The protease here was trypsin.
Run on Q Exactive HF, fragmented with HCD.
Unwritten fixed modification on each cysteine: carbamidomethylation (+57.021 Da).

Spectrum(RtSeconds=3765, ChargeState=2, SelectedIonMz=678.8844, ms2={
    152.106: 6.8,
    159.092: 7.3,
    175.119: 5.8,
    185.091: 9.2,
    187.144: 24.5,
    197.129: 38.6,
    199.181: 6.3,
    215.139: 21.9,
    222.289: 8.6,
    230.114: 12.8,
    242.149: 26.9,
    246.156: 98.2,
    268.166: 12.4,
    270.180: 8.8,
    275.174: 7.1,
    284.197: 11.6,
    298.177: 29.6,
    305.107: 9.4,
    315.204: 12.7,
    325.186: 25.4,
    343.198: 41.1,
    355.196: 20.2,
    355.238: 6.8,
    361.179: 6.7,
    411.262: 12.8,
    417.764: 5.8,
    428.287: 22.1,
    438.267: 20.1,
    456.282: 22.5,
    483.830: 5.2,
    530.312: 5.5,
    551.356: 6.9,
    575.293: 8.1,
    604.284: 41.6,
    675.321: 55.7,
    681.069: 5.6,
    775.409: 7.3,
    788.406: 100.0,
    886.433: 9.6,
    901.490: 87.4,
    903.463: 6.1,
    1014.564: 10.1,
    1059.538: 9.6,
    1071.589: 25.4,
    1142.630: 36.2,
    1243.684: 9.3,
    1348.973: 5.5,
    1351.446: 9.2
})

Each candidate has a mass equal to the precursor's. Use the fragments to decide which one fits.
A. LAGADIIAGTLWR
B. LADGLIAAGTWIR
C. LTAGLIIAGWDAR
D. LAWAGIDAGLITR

Choice C, LTAGLIIAGWDAR. In terms of matched b and y ions, the counts are 3 for A, 2 for B, 14 for C and 2 for D.

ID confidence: near certain
Fragment matches: imm W 159.092; y1 175.119; a2 187.144; b2-H2O 197.129; b2 215.139; int. TAG 230.114; int. AGL 242.149; y2 246.156; b3-H2O 268.166; int. GLI 284.197; a4 315.204; b4-H2O 325.186; b4 343.198; y3 361.179; a5 428.287; b5-H2O 438.267; b5 456.282; b6-H2O 551.356; y5 604.284; y6 675.321; y7 788.406; y8 901.490; y9 1014.564; y10 1071.589; y11 1142.630; y12 1243.684